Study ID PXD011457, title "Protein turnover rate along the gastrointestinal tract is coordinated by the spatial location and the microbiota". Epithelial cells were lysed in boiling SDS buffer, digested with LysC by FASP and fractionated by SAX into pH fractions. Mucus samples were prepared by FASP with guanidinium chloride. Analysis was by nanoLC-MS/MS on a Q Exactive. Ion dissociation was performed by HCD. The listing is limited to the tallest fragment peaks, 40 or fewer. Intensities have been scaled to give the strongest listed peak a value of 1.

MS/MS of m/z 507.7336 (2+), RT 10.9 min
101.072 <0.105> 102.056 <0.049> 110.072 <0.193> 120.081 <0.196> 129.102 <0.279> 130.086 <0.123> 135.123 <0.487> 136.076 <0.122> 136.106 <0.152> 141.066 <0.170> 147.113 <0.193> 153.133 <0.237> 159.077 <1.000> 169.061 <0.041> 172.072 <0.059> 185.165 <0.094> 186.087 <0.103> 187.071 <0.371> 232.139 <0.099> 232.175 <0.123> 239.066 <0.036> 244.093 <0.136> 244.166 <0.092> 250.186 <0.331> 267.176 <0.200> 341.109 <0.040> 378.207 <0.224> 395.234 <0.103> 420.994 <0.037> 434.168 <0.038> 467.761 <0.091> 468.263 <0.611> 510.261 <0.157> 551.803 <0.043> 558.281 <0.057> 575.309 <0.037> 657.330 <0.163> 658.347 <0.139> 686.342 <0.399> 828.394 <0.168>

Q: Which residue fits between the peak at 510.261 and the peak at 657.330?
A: Here the gap is 147.069, a match for phenylalanine (F) with its residue mass of 147.068.

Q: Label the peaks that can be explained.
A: y1 153.13; y2 267.18; y3 395.23; y4 510.26; y5 657.33; y7 828.39; b2 187.07; b3 244.09; y1-H2O 135.12; y1-NH3 136.11; y3-NH3 378.21; b2-H2O 169.06; b4-NH3 341.11; a2 159.08; internal GN 172.07; internal GNFD 434.17; imm(Q) 101.07; imm(F) 120.08

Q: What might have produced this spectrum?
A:
1) DAGNFDQNK[+6.0201]	very high, 99%

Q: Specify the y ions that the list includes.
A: y1, y2, y3, y4, y5 and y7.

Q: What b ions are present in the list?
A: b2 and b3.

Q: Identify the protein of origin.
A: Probable ATP-dependent RNA helicase DDX46 (Ddx46, Q569Z5), residues 147 to 155.